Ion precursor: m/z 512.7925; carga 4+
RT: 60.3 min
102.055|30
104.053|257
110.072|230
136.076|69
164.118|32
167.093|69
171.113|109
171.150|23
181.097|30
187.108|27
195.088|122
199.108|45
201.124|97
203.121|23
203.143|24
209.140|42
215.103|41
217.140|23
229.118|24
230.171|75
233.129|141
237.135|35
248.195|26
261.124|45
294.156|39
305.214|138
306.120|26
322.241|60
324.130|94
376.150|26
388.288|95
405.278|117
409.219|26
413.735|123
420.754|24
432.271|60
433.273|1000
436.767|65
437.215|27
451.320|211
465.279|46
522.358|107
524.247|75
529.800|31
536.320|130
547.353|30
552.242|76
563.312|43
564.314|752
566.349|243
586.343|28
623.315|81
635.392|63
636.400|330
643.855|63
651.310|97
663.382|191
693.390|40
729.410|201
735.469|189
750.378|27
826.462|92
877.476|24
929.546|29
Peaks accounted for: 102.055 = Imm-E | 104.053 = Imm-M | 110.072 = Imm-H | 167.093 = int. GH-28 | 187.108 = int. VD-28 | 195.088 = int. GH | 201.124 = int. DI-28 | 209.140 = int. HV-28 | 215.103 = int. VD | 229.118 = int. DI | 237.135 = int. HV | 294.156 = int. GHV | 305.214 = whole tag | 306.120 = int. EGH-18 | 324.130 = int. EGH | 405.278 = a1 | 433.273 = b1 | 436.767 = y5(2+) | 437.215 = int. IEGH | 465.279 = y6(2+) | 522.358 = y2 | 529.800 = y7(2+) | 536.320 = a2 | 547.353 = int. NK[TMTpro] | 564.314 = b2 | 586.343 = y8(2+) | 635.392 = a3 | 636.400 = y3 | 643.855 = y9(2+) | 663.382 = b3 | 693.390 = y10(2+) | 735.469 = y4 | 877.476 = b5 | 929.546 = y6
Peptide call: [TMTpro]-QMVVDIEGHVNK[TMTpro]A (confidence 0.99)
Modifications: a TMTpro tag on the N-terminus and a TMTpro tag on K12
Theoretical neutral mass: 2047.1381 Da
Bond coverage: 11 of 12
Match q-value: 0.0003
Neutral mass: 2047.141 Da

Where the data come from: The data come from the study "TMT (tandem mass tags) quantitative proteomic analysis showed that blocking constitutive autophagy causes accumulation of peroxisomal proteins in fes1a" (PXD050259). The sample was sourced from Arabidopsis thaliana. Conditions of this sample: material: seedlings; medium: MS solid medium. Proteolytic enzyme: trypsin. MS instrument: Q Exactive HF | fragmentation: HCD.